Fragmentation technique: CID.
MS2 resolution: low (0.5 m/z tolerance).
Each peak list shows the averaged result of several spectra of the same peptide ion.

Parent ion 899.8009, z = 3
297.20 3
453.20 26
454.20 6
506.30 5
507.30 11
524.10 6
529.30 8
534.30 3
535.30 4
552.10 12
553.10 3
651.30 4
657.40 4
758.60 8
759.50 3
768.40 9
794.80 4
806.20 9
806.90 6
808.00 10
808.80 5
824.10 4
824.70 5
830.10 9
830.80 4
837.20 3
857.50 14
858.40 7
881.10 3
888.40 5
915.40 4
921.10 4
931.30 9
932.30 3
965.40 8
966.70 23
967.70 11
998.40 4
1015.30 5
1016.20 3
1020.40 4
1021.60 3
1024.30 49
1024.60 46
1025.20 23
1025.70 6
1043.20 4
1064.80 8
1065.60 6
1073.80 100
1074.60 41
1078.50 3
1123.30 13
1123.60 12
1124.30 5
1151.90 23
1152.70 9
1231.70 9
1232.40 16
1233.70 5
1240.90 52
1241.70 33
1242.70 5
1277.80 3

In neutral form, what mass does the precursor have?
Multiplying (m/z − 1.00728) by 3 gives a neutral mass of 2696.381 Da.

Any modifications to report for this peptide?
Yep: cyclisation to pyroglutamate on Q1.

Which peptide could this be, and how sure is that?
Q(pyro)VANGVVDAFVHTVEQYVTKPVDAK - 99%

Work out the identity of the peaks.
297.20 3 ?
453.20 26 b5
454.20 6 b5 13C
506.30 5 ?
507.30 11 ?
524.10 6 ?
529.30 8 y5
534.30 3 b6-18
535.30 4 b6-17
552.10 12 b6
553.10 3 b6 13C
651.30 4 b7
657.40 4 y6
758.60 8 y7
759.50 3 y7 13C
768.40 9 y21(3+)
794.80 4 ?
806.20 9 y22(3+)
806.90 6 ?
808.00 10 y14(2+)
808.80 5 ?
824.10 4 ?
824.70 5 ?
830.10 9 y23(3+)
830.80 4 ?
837.20 3 ?
857.50 14 y8 or y15(2+)
858.40 7 ?
881.10 3 ?
888.40 5 ?
915.40 4 ?
921.10 4 b17(2+)
931.30 9 y16(2+)
932.30 3 ?
965.40 8 ?
966.70 23 y17(2+)
967.70 11 ?
998.40 4 ?
1015.30 5 ?
1016.20 3 ?
1020.40 4 ?
1021.60 3 ?
1024.30 49 y18(2+)
1024.60 46 ?
1025.20 23 ?
1025.70 6 ?
1043.20 4 ?
1064.80 8 y19-18(2+)
1065.60 6 ?
1073.80 100 y19(2+)
1074.60 41 ?
1078.50 3 ?
1123.30 13 y20(2+)
1123.60 12 ?
1124.30 5 ?
1151.90 23 y21(2+)
1152.70 9 ?
1231.70 9 b23-18(2+)
1232.40 16 ?
1233.70 5 ?
1240.90 52 b23(2+)
1241.70 33 ?
1242.70 5 ?
1277.80 3 y11

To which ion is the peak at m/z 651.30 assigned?
The peak at m/z 651.30 is b7: the first 7 residues (QVANGVV), charge 1+.